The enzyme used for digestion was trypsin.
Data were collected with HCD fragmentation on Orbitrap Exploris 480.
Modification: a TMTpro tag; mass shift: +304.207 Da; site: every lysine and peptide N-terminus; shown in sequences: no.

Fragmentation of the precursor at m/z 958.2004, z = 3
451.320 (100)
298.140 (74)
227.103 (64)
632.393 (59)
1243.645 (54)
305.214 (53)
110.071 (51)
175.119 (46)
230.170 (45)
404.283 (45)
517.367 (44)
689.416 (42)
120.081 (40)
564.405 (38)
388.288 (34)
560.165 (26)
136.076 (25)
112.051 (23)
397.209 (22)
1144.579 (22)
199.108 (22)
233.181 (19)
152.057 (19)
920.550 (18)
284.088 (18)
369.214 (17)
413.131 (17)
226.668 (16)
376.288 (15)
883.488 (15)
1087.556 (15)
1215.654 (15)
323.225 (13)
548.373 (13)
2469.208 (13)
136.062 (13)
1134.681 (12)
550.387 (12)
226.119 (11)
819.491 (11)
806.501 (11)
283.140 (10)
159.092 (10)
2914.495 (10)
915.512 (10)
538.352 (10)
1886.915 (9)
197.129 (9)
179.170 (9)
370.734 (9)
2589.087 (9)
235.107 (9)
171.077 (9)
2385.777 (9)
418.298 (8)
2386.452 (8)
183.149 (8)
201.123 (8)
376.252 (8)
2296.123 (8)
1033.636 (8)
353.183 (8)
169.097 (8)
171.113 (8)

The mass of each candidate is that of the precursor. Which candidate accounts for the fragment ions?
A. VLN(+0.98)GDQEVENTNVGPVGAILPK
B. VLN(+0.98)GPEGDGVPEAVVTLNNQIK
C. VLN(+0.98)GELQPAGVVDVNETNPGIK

The answer is VLN(+0.98)GPEGDGVPEAVVTLNNQIK, option B. For the b and y ions, the match counts are 6 for A, 14 for B and 6 for C.

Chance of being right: 0.99
Peak annotations:
* 298.140 = int PEA
* 305.214 = whole tag
* 376.288 = a1
* 397.209 = int VPEA
* 404.283 = b1
* 451.320 = y1
* 517.367 = b2
* 564.405 = y2
* 632.393 = b3
* 689.416 = b4
* 806.501 = y4
* 915.512 = b6
* 920.550 = y5
* 1033.636 = y6
* 1087.556 = b8
* 1134.681 = y7
* 1144.579 = b9
* 1215.654 = a10
* 1243.645 = b10